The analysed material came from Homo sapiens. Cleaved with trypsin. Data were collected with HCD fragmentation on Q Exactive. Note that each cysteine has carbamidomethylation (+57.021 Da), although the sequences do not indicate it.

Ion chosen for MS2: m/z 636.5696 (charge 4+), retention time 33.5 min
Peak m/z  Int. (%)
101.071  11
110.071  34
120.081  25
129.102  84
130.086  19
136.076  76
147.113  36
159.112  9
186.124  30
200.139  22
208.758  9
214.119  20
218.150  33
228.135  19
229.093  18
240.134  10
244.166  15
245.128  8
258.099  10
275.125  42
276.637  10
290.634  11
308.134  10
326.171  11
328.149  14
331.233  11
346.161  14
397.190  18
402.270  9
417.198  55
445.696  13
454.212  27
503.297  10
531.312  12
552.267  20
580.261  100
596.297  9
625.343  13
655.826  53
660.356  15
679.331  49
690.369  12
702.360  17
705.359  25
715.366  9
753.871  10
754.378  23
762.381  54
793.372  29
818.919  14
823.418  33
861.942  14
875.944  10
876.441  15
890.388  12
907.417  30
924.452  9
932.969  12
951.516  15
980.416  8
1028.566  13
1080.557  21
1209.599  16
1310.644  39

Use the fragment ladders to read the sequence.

Precursor: m/z 636.5696; charge: 4+; neutral mass: 2542.249 Da.

Take water plus a proton (19.018) as the start and read the y series from the C-terminus:
y1 147.113: +128.095 = K
y2 218.150: +71.037 = A
y3 331.233: +113.083 = L/I
y4 402.270: +71.037 = A
y5 531.312: +129.042 = E
y6 660.356: +129.044 = possibly E
y7 823.418: +163.062 = Y
y8 951.516: +128.098 = K
y9 1080.557: +129.041 = E
y10 1209.599: +129.042 = E
y11 1310.644: +101.045 = T
Interval from the last y ion to the full peptide (MH+): 1232.61 = residues not identified by this step

Starting from a proton (1.007), the b series reads from the N-terminus:
b2 275.125: +274.118 = possibly H + H
b3 346.161: +71.036 = A
b4 417.198: +71.037 = A
b5 580.261: +163.063 = Y
b6 679.331: +99.070 = V
b7 793.372: +114.041 = N
b8 907.417: +114.045 = N

The complement of y 1310.644 lies 326.20 from b 907.417: residues not identified by this step

These singly charged ions give only part of the sequence: (274.118 Da)AAYVNN(326.20 Da)TEEKY(129.044 Da)EALAK. Read L as L or I.

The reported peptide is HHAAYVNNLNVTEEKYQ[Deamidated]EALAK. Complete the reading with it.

HH weighs 274.118, for the gap of 274.118.
LNV weighs 326.195, for the gap of 326.20.
Q[Deamidated] weighs 129.043, for the gap of 129.044.
Peptide mass: 2542.245 Da (calculated).

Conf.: 99%
Explained peaks:
immonium H	110.071
y_1-H2O+	129.102
y_1-NH3+	130.086
immonium Y	136.076
y_1+	147.113
VN-CO internal	186.124
y_2-H2O+	200.139
VN internal	214.119
y_2+	218.150
NL internal	228.135
NN internal	229.093
b_2+	275.125
b_5++	290.634
b_3-H2O+	328.149
y_3+	331.233
b_3+	346.161
b_7++	397.190
y_4+	402.270
b_4+	417.198
b_8-NH3++	445.696
b_8++	454.212
y_5+	531.312
a_5+	552.267
b_5+	580.261
y_10-H2O++	596.297
y_11++	655.826
y_6+	660.356
b_6+	679.331
y_12++	705.359
y_13-NH3++	753.871
y_13++	762.381
b_7+	793.372
y_14++	818.919
y_7+	823.418
y_15++	875.944
y_15++ isotope	876.441
b_8-NH3+	890.388
b_8+	907.417
y_16-NH3++	924.452
y_16++	932.969
y_8+	951.516
y_9+	1080.557
y_10+	1209.599
y_11+	1310.644